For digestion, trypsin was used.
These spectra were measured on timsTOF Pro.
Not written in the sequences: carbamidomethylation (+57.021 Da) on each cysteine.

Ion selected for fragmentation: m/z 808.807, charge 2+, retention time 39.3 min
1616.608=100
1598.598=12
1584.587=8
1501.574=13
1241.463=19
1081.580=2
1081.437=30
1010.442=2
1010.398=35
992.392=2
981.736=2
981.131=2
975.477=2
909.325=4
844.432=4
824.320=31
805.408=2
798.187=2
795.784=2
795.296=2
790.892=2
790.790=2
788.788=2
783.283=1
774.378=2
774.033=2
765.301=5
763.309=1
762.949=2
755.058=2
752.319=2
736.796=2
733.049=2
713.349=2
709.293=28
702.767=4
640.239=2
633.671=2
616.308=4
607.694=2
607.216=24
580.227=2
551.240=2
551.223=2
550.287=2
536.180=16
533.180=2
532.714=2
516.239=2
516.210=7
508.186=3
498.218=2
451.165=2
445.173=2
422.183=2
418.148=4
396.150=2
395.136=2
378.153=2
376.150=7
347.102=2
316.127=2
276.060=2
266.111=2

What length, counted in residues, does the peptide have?
It has 13 residues.

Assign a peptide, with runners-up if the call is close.
DPYCAWDGTECSR, 99%

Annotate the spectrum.
1616.608	precursor
1010.398	y8
824.320	y7
1081.437	y9
709.293	y6
607.216	b5
1241.463	y10
536.180	b4
1501.574	y12
376.150	b3
702.767	y11(2+)
508.186	a4
533.180	int CAWD
395.136	int YCA
992.392	y8-H2O
551.223	y4
422.183	y3

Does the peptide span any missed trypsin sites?
None.